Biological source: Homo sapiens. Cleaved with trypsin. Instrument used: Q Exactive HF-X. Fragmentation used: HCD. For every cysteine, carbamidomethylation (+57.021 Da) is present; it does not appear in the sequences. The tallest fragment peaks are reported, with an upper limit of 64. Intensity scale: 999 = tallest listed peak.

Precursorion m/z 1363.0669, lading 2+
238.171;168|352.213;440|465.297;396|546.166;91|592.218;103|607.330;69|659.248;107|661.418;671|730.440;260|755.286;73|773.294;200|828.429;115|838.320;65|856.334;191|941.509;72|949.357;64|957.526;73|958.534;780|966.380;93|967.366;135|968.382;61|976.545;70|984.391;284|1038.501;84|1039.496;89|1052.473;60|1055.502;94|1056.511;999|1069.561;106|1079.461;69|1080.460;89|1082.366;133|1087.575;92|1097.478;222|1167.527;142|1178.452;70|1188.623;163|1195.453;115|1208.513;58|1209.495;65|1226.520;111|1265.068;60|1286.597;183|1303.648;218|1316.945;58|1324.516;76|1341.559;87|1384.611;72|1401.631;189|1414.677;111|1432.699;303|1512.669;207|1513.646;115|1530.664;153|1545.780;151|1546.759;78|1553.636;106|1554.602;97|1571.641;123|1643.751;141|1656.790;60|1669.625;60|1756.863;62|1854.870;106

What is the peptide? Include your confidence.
{"IDEDGENT(+79.97)QIEDTEPMS(+79.97)PVLNSK(+4.03)": "99%"}

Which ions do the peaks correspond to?
ion	m/z
y9	1056.511
y9-H3PO4	958.534
y6	661.418
y3	352.213
y4	465.297
y13-H3PO4	1432.699
b9-H3PO4	984.391
y7-H3PO4	730.440
b10-H3PO4	1097.478
y12-H3PO4	1303.648
y13-H2O	1512.669
b7	773.294
b8-H3PO4	856.334
y12	1401.631
y11	1286.597
y2	238.171
y11-H3PO4	1188.623
y13	1530.664
y14-H3PO4	1545.780
y10-H2O	1167.527
y14	1643.751
b9	1082.366
b14-H3PO4	1571.641
y13-NH3	1513.646
y7	828.429
b10	1195.453
b11-H3PO4	1226.520
b6	659.248
y16-H3PO4	1854.870
int. PMS(+79.97)PV	592.218
y10-H3PO4	1087.575
y9-NH3	1039.496
b12-H3PO4	1341.559
y9-H2O	1038.501
b7-H2O	755.286
y12-NH3	1384.611
b14	1669.625

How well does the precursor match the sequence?
The m/z calculates to 1363.0605, so the error is +4.7 ppm.

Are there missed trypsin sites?
It has none.

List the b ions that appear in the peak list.
b6, b7, b9, b10 and b14.

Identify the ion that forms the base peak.
Peak m/z 1056.511 -> y9: the last 9 residues (PMSPVLNSK), charge 1+.